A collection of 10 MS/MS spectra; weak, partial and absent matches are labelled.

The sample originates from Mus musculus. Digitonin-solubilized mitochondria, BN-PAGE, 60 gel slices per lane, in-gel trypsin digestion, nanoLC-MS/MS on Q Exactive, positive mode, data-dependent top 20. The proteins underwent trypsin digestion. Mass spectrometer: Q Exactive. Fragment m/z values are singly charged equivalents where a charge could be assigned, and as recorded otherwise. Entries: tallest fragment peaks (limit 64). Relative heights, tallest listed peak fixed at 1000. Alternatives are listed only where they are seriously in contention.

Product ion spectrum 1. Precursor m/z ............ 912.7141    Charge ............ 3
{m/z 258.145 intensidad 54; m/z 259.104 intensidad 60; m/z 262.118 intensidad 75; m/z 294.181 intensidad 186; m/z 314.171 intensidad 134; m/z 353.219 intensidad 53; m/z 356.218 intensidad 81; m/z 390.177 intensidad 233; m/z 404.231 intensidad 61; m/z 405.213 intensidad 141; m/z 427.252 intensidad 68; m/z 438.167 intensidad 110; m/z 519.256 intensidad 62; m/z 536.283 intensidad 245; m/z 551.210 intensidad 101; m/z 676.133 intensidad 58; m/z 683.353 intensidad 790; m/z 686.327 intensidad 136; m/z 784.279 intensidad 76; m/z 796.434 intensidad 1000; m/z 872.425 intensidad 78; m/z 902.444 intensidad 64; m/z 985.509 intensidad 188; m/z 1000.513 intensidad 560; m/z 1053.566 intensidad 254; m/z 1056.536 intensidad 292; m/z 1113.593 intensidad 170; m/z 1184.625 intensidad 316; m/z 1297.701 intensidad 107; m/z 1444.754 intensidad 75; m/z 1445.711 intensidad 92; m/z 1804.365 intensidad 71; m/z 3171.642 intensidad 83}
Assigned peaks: b3 = 390.177; y5 = 686.327
Shortlist:
- M(+15.99)ELSEPVENGETEM(+15.99)SPEESWEHK 0.60
Precursor neutral mass: 2735.120 Da

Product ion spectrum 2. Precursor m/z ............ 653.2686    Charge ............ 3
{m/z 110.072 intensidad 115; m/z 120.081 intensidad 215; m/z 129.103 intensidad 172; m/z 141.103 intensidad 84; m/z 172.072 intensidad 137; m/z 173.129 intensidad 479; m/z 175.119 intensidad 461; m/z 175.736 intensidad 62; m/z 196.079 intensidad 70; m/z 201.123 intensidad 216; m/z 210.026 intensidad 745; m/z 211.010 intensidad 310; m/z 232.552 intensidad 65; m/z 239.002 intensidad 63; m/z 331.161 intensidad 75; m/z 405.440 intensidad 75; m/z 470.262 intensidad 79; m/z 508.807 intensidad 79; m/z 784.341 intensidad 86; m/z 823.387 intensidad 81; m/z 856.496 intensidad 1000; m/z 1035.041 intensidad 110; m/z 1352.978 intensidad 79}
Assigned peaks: -
Shortlist: none found
Precursor neutral mass: 1956.784 Da

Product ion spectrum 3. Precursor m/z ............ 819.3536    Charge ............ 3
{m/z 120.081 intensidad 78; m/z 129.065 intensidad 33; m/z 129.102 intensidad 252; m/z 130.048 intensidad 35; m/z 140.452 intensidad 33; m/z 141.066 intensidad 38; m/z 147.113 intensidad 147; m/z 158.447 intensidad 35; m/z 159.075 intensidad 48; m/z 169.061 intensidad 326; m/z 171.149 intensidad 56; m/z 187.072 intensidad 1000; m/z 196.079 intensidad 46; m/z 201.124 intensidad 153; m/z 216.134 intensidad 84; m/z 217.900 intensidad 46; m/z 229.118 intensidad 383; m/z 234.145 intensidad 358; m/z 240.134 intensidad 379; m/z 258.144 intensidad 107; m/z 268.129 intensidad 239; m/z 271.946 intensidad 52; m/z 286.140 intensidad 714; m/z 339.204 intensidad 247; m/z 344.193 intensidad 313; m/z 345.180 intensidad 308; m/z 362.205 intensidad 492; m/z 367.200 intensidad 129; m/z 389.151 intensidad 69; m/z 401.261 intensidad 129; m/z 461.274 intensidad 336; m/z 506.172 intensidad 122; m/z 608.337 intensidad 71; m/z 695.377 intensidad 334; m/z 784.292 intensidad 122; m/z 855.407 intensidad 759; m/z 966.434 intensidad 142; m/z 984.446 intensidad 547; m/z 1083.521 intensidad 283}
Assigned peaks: -
Shortlist: unassigned
Precursor neutral mass: 2455.039 Da

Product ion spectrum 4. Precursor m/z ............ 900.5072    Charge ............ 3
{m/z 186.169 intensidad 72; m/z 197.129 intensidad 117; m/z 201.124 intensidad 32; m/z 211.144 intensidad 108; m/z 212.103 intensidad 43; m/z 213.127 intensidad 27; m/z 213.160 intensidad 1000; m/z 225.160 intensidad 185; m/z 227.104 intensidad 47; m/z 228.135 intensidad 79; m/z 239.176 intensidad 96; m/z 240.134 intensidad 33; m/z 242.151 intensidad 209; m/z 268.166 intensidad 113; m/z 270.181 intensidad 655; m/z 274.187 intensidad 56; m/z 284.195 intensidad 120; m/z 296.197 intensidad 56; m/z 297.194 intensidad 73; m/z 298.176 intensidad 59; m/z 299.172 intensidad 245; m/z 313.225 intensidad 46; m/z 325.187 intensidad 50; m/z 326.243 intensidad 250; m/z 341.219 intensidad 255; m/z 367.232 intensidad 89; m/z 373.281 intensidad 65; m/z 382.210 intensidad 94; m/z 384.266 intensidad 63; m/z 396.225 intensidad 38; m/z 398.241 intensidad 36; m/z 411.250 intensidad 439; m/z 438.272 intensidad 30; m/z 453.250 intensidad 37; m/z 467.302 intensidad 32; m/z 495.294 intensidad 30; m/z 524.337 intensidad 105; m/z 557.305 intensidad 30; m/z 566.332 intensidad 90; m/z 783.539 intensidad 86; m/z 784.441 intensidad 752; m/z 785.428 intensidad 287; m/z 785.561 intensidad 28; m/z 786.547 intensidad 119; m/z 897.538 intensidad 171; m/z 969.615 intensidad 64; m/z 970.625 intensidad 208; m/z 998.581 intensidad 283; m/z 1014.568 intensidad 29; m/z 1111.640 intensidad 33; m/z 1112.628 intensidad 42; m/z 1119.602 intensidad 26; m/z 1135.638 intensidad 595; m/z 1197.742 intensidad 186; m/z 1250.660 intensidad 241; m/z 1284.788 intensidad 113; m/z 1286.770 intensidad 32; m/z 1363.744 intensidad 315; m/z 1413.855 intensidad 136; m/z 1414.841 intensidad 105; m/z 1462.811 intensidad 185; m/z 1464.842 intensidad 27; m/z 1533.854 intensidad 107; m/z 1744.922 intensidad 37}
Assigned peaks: internal PL = 211.144; internal GGP = 212.103; b2 = 213.160; internal LAG = 242.151; internal GPL = 268.166; y2 = 274.187; internal VLA = 284.195; internal QAV = 299.172; internal GGPL = 325.187; b3 = 326.243; internal VLAG = 341.219; y3 = 411.250; y4 = 524.337; y6 = 784.441; y7 = 897.538; y8 = 998.581; y9 = 1135.638; y10 = 1250.660; y11 = 1363.744; y12 = 1462.811; y13 = 1533.854
Shortlist:
- LVLAGGPLGIM(+15.99)QAVLDHTIPYLHVR 0.99
Chemical formula: C124H203N33O32S; Calculated mass: 2698.4993 Da; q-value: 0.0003; Protein's organism: Mus musculus; Precursor neutral mass: 2698.500 Da

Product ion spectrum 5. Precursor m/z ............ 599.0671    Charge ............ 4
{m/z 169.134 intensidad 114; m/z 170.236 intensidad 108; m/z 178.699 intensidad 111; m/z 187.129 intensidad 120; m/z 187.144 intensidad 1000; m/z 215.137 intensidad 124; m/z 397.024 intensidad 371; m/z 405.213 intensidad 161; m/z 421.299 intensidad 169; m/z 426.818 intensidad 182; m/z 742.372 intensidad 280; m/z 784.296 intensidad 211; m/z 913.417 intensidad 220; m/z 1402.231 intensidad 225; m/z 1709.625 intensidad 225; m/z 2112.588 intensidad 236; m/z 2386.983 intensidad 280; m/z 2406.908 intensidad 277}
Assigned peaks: a2 = 187.144; b2 = 215.137; y3 = 405.213; y6 = 742.372
Shortlist:
- LTLYDIAHTPGVAADLSHIETR 0.60
Precursor neutral mass: 2392.239 Da

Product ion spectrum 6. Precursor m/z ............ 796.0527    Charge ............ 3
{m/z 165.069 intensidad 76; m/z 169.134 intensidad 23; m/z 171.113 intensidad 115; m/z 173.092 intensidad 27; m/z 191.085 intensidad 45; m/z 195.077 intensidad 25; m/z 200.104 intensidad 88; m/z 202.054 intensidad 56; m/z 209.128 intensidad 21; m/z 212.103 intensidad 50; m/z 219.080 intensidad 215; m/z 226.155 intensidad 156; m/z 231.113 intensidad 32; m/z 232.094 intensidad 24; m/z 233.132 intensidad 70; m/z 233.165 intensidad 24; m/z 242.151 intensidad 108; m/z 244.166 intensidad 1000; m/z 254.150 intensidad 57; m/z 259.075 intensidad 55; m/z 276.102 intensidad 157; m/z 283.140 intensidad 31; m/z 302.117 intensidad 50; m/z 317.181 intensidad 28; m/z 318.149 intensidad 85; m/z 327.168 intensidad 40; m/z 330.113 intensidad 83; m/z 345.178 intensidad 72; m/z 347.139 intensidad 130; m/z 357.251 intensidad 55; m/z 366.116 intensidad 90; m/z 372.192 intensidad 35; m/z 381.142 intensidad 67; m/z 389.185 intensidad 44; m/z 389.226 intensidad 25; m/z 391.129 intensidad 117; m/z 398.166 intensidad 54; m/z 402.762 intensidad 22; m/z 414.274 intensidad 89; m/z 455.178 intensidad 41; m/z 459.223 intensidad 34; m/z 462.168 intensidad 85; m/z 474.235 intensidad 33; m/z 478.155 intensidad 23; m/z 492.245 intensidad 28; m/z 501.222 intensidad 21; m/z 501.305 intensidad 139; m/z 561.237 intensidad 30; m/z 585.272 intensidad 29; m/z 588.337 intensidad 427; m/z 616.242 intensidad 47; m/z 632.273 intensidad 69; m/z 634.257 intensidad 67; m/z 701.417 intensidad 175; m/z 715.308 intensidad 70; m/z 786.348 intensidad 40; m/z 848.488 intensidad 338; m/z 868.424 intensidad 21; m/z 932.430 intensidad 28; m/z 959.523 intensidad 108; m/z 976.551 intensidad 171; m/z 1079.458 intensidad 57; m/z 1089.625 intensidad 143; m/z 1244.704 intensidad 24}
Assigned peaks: internal AGA = 200.104; y2-H2O = 226.155; y2 = 244.166; internal GPV = 254.150; internal GAM(+15.99) = 276.102; internal AGAM(+15.99) = 347.139; internal GAM(+15.99)D = 391.129; y4 = 501.305; b4 = 561.237; b11-NH3 2+ = 616.242; b7 = 786.348
Shortlist:
- M(+15.99)PRC(+57.02)PAGAM(+15.99)DEGPVDLRTRPK 0.60
Precursor neutral mass: 2385.136 Da

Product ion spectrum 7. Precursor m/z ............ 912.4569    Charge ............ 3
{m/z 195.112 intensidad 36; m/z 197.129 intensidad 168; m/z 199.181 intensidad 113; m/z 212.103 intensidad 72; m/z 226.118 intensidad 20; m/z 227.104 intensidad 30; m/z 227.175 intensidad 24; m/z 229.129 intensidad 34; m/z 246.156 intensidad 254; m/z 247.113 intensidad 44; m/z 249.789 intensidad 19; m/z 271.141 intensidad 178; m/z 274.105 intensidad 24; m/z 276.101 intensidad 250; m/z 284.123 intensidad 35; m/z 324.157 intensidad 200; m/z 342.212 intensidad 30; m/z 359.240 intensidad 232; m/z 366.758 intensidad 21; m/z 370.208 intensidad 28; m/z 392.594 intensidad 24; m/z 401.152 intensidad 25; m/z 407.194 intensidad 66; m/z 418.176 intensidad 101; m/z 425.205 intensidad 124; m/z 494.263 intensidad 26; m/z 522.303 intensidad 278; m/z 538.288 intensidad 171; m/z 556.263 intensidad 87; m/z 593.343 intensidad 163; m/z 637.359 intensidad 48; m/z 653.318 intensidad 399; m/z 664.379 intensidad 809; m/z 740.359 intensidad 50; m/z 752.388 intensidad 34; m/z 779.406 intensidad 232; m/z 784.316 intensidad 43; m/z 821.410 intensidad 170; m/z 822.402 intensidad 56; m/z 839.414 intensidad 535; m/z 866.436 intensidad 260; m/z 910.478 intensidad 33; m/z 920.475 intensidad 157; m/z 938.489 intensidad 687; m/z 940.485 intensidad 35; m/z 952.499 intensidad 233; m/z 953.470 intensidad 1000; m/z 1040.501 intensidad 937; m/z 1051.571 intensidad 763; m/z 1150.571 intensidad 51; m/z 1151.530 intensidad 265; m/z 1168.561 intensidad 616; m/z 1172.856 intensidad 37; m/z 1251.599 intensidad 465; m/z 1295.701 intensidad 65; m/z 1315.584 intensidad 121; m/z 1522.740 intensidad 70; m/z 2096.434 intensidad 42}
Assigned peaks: internal PP = 195.112; b2 = 197.129; internal PE = 227.104; y2-NH3 = 229.129; y2 = 246.156; internal VM(+15.99) = 247.113; internal VGN = 271.141; internal SDA = 274.105; internal M(+15.99)Q = 276.101; internal PPE = 324.157; y3-NH3 = 342.212; y3 = 359.240; internal VGNV = 370.208; internal GNVM(+15.99) = 418.176; y8-NH3 2+ = 425.205; y4 = 522.303; internal PPETI = 538.288; internal PETID = 556.263; y5 = 593.343; b6 = 637.359; internal PPETID = 653.318; y6 = 664.379; b7 = 752.388; y7 = 779.406; b8-H2O = 821.410; b8 = 839.414; y8 = 866.436; b9-H2O = 920.475; b9 = 938.489; y9 = 953.470; y10 = 1040.501; b10 = 1051.571; y11-NH3 = 1151.530; y11 = 1168.561; y12-CH4SO = 1251.599
Shortlist:
- VPPETIDSVIVGNVM(+15.99)QSSSDAAYLAR 0.99
Chemical formula: C117H191N31O42S; Calculated mass: 2734.3484 Da; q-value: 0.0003; Protein's organism: Mus musculus; Precursor neutral mass: 2734.349 Da

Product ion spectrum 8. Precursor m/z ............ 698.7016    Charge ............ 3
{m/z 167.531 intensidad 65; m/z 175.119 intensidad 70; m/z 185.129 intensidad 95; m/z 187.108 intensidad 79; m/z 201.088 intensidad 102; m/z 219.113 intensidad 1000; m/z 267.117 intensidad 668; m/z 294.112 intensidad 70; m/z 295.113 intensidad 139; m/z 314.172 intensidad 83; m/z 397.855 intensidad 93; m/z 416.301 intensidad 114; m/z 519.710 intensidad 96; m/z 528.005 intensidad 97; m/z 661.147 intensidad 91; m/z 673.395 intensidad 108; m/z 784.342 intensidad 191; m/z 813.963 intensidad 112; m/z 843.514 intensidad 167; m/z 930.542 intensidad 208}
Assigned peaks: y1 = 175.119; internal IA = 185.129; internal SV = 187.108; internal AE = 201.088; a2 = 267.117; b2 = 295.113; internal IAE = 314.172; y3 = 416.301; y6 = 673.395; y8 = 843.514; y9 = 930.542
Shortlist:
- YMSVIAELEQSGLGAELKR 0.90
Chemical formula: C91H152N24O30S; Calculated mass: 2093.0827 Da; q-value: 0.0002; Protein's organism: Mus musculus; Precursor neutral mass: 2093.083 Da

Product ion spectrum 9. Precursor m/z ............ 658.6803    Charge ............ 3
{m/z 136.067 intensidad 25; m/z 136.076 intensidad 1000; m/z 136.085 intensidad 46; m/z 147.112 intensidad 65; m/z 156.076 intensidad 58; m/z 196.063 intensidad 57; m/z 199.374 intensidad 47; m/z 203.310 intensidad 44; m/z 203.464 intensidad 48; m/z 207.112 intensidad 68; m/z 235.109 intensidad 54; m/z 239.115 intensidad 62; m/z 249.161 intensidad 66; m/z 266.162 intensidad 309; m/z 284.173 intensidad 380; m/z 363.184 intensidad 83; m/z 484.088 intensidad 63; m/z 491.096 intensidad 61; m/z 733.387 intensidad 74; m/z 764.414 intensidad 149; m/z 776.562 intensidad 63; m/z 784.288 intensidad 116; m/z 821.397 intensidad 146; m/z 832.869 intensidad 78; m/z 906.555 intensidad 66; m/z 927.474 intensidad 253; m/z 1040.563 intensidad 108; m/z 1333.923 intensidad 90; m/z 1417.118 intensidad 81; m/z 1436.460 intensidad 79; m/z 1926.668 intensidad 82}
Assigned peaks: immonium Y = 136.076; y1 = 147.112; internal YA-CO = 207.112; internal YA = 235.109; internal HT = 239.115; y2-H2O = 266.162; y2 = 284.173; b8 = 764.414; y7 = 821.397; b9 = 927.474; b10 = 1040.563
Shortlist:
- GLVHTQAGYLLYAAMTHK 0.90
Chemical formula: C90H140N24O24S; Calculated mass: 1973.0193 Da; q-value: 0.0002; Protein's organism: Mus musculus; Precursor neutral mass: 1973.019 Da

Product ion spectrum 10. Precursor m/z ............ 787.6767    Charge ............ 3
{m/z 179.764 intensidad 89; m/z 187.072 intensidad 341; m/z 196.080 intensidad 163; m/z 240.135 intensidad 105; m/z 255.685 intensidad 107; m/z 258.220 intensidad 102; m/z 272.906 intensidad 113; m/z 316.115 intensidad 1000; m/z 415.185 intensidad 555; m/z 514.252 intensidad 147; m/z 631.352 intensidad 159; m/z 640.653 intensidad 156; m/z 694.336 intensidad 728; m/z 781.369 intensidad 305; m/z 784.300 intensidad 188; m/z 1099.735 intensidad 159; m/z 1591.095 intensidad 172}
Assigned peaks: b2 = 187.072; b3 = 316.115; b4 = 415.185; b5 = 514.252; y5 = 694.336; y6 = 781.369
Shortlist:
- DAEVVLC(+57.02)GGTESM(+15.99)SQSPYC(+57.02)VR 0.90
Chemical formula: C95H153N27O37S3; Calculated mass: 2360.0083 Da; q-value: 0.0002; Protein's organism: Mus musculus; Precursor neutral mass: 2360.008 Da